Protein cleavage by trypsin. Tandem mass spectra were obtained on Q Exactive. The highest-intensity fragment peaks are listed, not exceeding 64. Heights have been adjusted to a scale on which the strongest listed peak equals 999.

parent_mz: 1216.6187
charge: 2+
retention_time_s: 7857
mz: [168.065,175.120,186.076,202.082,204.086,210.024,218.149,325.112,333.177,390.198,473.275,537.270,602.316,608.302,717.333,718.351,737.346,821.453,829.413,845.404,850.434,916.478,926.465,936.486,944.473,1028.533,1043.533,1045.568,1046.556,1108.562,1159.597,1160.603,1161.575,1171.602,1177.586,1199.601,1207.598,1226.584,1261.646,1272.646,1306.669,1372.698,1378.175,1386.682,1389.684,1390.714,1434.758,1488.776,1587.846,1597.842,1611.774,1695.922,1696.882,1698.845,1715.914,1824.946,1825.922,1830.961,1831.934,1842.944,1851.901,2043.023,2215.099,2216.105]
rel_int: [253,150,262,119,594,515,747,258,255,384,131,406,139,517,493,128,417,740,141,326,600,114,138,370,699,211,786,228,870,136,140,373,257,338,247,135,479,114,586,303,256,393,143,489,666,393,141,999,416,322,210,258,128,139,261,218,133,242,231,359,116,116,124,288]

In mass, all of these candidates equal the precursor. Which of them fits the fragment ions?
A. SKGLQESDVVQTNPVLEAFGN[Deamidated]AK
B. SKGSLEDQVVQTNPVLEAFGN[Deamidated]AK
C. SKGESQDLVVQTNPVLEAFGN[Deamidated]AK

B. A count of matched b and y ions gives 23 for A, 25 for B and 23 for C.

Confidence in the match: 99%
Ion assignments: 218.149 = y2 | 333.177 = y3 | 390.198 = y4 | 473.275 = b5 | 537.270 = y5 | 602.316 = b6 | 608.302 = y6 | 737.346 = y7 | 845.404 = b8 | 850.434 = y8 | 916.478 = a9 | 926.465 = b9-18 | 944.473 = b9 | 1028.533 = y10-18 | 1043.533 = b10 | 1046.556 = y10 | 1160.603 = y11 | 1171.602 = b11 | 1261.646 = y12 | 1272.646 = b12 | 1372.698 = y13-17 | 1386.682 = b13 | 1488.776 = y14 | 1587.846 = y15 | 1695.922 = b16 | 1715.914 = y16 | 1824.946 = b17 | 2043.023 = b19 | 2215.099 = b21 | 2216.105 = b21 M+1